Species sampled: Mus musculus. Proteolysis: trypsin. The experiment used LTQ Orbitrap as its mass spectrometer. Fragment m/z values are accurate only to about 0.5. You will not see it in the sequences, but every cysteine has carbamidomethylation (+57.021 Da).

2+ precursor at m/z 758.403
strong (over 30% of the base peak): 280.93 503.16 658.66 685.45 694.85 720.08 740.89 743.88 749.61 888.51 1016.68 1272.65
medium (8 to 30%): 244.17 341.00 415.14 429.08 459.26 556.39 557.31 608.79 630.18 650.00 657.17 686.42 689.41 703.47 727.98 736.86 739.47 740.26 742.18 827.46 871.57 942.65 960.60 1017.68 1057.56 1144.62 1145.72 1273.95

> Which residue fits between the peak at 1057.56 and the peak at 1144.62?
Subtraction gives 87.06, which matches the residue mass of serine (S) (87.03).

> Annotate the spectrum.
244.17 → y2 +PK
459.26 → y4 +SK
689.41 → y6 +TE
888.51 → y8 +QA
1016.68 → y9 +K
608.79 → y11^2 +AE
658.66 → y12^2 +V
827.46 → b8
1057.56 → b10 +TE
1144.62 → b11 +S
1272.65 → b12 +K
685.45 → b13^2 +P
739.47 → b7-NH3
749.61 → p-H2O^2
1017.68 → y9 iso1

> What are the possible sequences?
AEVAEKQATESKPK (confident)

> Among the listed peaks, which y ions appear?
y2, y4, y6, y8, y9, y11 and y12.

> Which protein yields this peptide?
Microtubule-associated protein 1B (Map1b, P14873), residues 618 to 631.

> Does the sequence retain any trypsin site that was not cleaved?
Missed sites: 1, after K6.